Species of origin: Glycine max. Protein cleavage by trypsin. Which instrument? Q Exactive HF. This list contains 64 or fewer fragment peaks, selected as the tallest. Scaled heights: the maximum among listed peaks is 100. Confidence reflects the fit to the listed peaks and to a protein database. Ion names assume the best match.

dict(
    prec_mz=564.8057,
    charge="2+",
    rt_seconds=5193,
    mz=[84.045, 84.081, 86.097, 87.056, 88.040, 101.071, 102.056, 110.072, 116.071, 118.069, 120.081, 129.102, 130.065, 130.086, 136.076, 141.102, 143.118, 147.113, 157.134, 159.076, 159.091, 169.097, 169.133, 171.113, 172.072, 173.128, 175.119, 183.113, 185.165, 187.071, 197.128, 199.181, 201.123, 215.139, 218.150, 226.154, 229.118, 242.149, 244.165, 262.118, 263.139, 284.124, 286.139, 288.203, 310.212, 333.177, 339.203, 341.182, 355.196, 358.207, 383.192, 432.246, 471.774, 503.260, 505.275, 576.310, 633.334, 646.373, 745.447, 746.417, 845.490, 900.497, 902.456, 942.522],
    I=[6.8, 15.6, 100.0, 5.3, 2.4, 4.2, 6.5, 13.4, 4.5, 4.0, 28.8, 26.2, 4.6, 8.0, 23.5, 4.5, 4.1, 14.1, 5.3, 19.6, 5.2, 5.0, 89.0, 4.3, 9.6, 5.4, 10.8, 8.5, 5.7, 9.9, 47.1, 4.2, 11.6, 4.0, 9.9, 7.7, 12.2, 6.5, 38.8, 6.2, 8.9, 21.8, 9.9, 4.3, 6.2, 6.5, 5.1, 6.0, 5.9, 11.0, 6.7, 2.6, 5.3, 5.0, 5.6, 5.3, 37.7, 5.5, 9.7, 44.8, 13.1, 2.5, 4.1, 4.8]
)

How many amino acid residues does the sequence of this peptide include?
A total of 11 residues.

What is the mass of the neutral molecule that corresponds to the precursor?
By the relation M = (m/z − 1.00728) × 2, M is 1127.597 Da.

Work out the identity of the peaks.
147.113,y1+ +K
244.165,y2+ +P
358.207,y3+ +N
505.275,y4+ +F
576.310,y5+ +A
633.334,y6+ +G
746.417,y7+ +L
845.490,y8+ +V
471.774,y9++ +P
187.071,b2+ +DA
284.124,b3+ +P
383.192,b4+ +V
129.102,y1-H2O+
130.086,y1-NH3+
226.154,y2-H2O+
341.182,y3-NH3+
88.040,a1+
159.076,a2+
355.196,a4+
141.102,internal AP-CO
143.118,internal LG-CO
169.097,internal AP
169.133,internal PV-CO
171.113,internal LG
197.128,internal PV
242.149,internal LGA
262.118,internal FN
310.212,internal PVL
84.081,imm(K-NH3)
86.097,imm(L/I)
87.056,imm(N)
120.081,imm(F)

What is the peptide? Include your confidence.
1. DAPVLGAFNPK (confidence 99%)
Probable second peptide in the scan: LDGVVTLVDAK (2+, m/z 565.33): y2+ 218.150, b2+ 229.118, b3+ 286.139, y3+ 333.177, y4+ 432.246, y6+ 646.373, y7+ 745.447